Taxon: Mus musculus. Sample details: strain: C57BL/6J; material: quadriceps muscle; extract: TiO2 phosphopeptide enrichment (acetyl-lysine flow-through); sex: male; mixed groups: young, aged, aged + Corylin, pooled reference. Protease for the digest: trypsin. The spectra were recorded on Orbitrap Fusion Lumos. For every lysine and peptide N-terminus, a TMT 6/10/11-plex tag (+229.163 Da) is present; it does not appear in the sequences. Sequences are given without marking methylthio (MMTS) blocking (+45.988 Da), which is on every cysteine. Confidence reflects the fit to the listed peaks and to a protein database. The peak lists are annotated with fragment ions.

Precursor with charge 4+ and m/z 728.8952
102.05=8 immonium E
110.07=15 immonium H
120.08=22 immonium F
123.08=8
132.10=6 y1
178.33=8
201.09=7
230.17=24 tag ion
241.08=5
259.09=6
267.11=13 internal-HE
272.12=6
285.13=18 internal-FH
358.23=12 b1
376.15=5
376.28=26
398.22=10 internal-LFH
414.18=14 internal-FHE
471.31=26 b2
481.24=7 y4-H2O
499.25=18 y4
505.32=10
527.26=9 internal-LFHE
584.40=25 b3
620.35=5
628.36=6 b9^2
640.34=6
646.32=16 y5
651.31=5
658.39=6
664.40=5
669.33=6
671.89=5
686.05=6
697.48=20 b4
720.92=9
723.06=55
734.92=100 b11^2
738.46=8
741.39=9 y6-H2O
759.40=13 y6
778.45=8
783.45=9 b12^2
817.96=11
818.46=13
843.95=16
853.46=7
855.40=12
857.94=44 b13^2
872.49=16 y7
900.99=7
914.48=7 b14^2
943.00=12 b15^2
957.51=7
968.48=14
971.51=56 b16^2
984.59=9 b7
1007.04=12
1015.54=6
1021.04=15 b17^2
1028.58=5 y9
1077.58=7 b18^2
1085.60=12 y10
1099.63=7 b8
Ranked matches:
#1 QLLLTADDRVNPCIGGVILFHETL (0.99)
PTMs: only the fixed ones | Elemental formula: C127[13C]4H215N32[15N]O37S2 | Share of listed intensity explained: 66% | Bonds covered: 18 of 23 | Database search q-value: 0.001 | Termini: one end was not made by the enzyme | Order not fixed by the main ion series: T5-D7, V10-N11, H21-T23